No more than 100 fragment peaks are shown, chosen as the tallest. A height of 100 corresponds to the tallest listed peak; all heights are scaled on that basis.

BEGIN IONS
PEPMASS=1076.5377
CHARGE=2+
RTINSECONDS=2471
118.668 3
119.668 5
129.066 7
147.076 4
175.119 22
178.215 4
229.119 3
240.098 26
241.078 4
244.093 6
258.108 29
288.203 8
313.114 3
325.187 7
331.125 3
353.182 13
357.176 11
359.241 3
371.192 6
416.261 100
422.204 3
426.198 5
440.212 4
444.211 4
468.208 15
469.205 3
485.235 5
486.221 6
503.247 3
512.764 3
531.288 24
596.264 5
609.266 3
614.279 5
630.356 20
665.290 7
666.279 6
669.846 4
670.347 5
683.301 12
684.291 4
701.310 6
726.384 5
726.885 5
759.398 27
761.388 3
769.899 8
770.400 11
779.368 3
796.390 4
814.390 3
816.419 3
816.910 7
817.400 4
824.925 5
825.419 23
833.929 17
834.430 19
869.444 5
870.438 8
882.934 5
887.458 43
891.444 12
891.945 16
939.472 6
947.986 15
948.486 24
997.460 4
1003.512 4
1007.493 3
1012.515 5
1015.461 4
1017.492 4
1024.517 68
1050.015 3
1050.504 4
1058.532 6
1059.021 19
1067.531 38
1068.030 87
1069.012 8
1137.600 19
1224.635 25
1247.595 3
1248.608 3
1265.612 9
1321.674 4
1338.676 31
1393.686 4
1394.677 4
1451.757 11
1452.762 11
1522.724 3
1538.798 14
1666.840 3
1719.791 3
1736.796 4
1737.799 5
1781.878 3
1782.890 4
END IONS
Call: EQLDQSLNSLHQEVDGALR
P(correct): 99%
Calculated mass: 2151.0556 Da; Precursor mass error: +2.4 ppm; Explained intensity: 87%; Bonds covered: 17 of 18; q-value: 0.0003
Fragment annotation:
internal GA	129.07
y1	175.12
internal LD	229.12
b2-H2O	240.10
internal DQ	244.09
b2	258.11
y2	288.20
internal DQS-H2O	313.11
internal DQS	331.13
b3-H2O	353.18
internal QLD	357.18
y3	359.24
b3	371.19
y4	416.26
internal LDQS	444.21
b4-H2O	468.21
b4-H2O 13C	469.21
internal QLDQ	485.24
b4	486.22
y9(2+)	512.76
y5	531.29
b5-H2O	596.26
b5	614.28
y6	630.36
y12(2+)	669.85
y12(2+) 13C	670.35
b6-H2O	683.30
b6	701.31
y13(2+)	726.38
y13(2+) 13C	726.89
y7	759.40
y14-NH3(2+)	761.39
y14(2+)	769.90
y14(2+) 13C	770.40
b7-H2O	796.39
b7	814.39
y15-H2O(2+)	824.93
y15-NH3(2+)	825.42
y15(2+)	833.93
y15(2+) 13C	834.43
y8-H2O	869.44
y8-NH3	870.44
y16-NH3(2+)	882.93
y8	887.46
y16(2+)	891.44
y16(2+) 13C	891.95
y17-NH3(2+)	939.47
y17(2+)	947.99
y17(2+) 13C	948.49
b9-H2O	997.46
y9-NH3	1007.49
b9	1015.46
y9	1024.52
prec-H2O(2+)	1067.53
prec-NH3(2+)	1068.03
y10	1137.60
y11	1224.64
b11-H2O	1247.60
b11-H2O 13C	1248.61
b11	1265.61
y12	1338.68
y13	1451.76
y13 13C	1452.76
b13	1522.72
y14	1538.80
y15	1666.84
b15-NH3	1719.79
b15	1736.80
b15 13C	1737.80
y16	1781.88
y16 13C	1782.89

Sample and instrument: Recorded for this sample: run type: standard; material: synthetic tryptic peptide pool. Acquisition details: instrument Orbitrap Fusion ETD, fragmentation HCD. Material: synthetic peptides.